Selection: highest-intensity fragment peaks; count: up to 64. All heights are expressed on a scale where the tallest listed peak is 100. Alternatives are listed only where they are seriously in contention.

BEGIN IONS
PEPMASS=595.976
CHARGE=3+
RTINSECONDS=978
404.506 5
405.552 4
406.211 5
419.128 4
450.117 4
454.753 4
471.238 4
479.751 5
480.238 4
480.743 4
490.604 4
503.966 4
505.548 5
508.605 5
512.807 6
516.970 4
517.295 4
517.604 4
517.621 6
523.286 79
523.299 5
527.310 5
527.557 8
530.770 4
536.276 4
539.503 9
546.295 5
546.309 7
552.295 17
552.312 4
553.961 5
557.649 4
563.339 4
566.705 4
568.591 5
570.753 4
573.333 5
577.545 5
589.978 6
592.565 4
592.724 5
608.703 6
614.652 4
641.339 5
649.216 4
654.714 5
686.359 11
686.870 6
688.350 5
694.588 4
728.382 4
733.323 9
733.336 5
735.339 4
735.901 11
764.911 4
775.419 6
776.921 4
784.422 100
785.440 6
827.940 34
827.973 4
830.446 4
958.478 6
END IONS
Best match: MSPVGRVTPKEWRDQ [strong]
Modified residues: none
Molecular formula: C77H124N24O23S
Share of listed intensity explained: 54%
Bonds covered: 6 of 14
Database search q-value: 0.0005
From protein: Cytochrome c oxidase subunit 7B, mitochondrial (Cox7b, P56393)
Protein positions: 66-80
Protein's organism: Mus musculus
Annotation: 406.21 [b8-NH3 2+] | 523.29 [y13 3+] | 552.30 [y14 3+] | 589.98 [precursor-H2O 3+] | 686.36 [y11 2+] | 733.32 [y5] | 735.90 [y12 2+] | 775.42 [y13-H2O 2+] | 784.42 [y13 2+] | 827.94 [y14 2+] | 958.48 [y7]

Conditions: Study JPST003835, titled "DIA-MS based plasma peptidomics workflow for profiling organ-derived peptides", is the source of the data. Source organism: Mus musculus. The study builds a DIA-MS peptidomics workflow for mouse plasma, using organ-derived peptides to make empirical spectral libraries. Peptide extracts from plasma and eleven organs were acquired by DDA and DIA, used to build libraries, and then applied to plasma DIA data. Experimental condition: material: liver; extract: endogenous peptide extract. The peptides were not produced by a protease digestion step. Instrument of acquisition: timsTOF HT.